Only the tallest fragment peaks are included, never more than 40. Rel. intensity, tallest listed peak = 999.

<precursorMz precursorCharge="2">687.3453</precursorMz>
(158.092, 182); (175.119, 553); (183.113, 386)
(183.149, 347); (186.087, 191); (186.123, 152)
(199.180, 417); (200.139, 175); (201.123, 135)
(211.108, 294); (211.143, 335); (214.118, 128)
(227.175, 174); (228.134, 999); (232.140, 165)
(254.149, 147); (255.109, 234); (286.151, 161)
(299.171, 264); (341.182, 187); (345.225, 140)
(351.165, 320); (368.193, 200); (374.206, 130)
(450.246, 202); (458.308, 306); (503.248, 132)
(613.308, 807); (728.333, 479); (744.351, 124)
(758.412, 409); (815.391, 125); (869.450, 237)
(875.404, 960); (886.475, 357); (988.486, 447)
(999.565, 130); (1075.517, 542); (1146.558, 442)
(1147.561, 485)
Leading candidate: LNASLFDYFQR
Confidence in the match: 0.99
Runners-up: none in contention
PTMs: none
Elemental formula: C64H92N16O18
Monoisotopic mass: 1372.6776 Da
Mass error: -1.1 ppm
Cleavages seen: 8 of 10
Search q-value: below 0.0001
Species: Ruegeria pomeroyi
Order taken from the database: L1-N2, F9-Q10
Marked peaks:
* 228.13 = b2
* 875.40 = y6
* 613.31 = y4
* 175.12 = y1
* 1075.52 = y8
* 1147.56 = y9 13C
* 728.33 = y5
* 988.49 = y7
* 1146.56 = y9
* 183.11 = internal SL-18
* 211.11 = b2-17
* 299.17 = b3
* 450.25 = y3
* 368.19 = b4-18
* 186.09 = internal NA
* 158.09 = y1-17
* 200.14 = a2
* 286.15 = y2-17
* 201.12 = internal SL
* 744.35 = b7-17
Likely also present: ILPIYEGTTAIQANDLLGR (3+, m/z 686.71): b2 227.18, y2 232.14, y3 345.23, y4 458.31, y7 758.41, y8 886.48

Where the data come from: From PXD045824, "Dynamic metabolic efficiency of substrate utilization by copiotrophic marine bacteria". The study covers Alteromonas macleodii and Ruegeria pomeroyi DSS-3. Experimental condition: strain: DSS-3; material: cells; medium: acetate. Proteins were proteolysed with trypsin. Tandem mass spectra were obtained on Orbitrap Fusion.